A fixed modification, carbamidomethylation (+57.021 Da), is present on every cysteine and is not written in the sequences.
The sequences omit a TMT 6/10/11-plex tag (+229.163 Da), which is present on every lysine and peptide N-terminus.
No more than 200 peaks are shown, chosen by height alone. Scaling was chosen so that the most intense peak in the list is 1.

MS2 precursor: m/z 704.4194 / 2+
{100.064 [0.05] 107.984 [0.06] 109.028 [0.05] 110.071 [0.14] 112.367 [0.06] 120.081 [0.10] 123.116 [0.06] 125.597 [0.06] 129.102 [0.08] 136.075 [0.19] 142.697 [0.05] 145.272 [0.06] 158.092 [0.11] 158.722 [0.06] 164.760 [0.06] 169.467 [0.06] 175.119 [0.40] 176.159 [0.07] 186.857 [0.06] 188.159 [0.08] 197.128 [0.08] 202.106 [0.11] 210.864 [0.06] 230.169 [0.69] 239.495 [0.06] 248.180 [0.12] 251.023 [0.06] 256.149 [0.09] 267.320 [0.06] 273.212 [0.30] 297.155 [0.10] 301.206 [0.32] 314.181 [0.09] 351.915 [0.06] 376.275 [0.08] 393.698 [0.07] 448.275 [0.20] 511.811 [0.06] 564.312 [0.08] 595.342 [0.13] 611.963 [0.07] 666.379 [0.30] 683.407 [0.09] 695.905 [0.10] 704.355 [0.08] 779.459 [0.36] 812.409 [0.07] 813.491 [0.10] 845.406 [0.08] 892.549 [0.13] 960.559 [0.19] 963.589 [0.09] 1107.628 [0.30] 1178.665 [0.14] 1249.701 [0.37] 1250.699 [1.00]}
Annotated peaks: 175.12 is y1; 813.49 is y8; 960.56 is y9; 1107.63 is y10; 301.21 is b1; 448.28 is b2; 595.34 is b3; 666.38 is b4; 779.46 is b5; 892.55 is b6; 963.59 is b7; 158.09 is y1-NH3; 314.18 is y3-NH3; 273.21 is a1; 695.91 is p-NH3²⁺; 120.08 is Imm-F; 230.17 is intact tag
Interpretation: AFFALLANGVR (firm, 99%)
Modified residues: only the fixed ones | Chemical formula: C64[13C]4H107N16[15N]O15 | Matched intensity: 48% | Cleavages seen: 8 of 10 | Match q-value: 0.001 | Protein match: CBS domain-containing protein (NEMVEDRAFT_v1g163878, A7RXK5) | Location: 202-212 | Order not fixed by the main ion series: N8-V10

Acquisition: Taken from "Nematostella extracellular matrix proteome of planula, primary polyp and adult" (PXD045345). In terms of species, the sample is from Nematostella vectensis. Conditions of this sample: material: decellularized mesoglea (extracellular matrix). Proteolysis: trypsin. Acquisition instrument: Q Exactive.